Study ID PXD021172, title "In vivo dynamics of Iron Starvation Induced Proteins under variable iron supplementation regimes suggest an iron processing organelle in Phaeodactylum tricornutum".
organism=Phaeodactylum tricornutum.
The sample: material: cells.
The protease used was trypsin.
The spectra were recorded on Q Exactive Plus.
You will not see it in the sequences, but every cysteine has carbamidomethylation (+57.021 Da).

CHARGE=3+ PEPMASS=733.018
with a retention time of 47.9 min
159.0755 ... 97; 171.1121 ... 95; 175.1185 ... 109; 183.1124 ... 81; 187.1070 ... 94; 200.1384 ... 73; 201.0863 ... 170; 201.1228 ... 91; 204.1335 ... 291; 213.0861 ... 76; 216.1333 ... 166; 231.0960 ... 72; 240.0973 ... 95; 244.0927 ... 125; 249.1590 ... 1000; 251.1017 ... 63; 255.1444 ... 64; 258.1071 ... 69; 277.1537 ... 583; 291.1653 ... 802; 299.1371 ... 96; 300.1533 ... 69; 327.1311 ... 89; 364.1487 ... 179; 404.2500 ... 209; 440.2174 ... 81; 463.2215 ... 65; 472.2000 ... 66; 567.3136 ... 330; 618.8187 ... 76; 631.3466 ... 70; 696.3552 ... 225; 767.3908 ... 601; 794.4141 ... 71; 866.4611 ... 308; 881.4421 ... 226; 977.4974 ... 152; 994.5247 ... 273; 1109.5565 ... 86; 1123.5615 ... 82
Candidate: unknown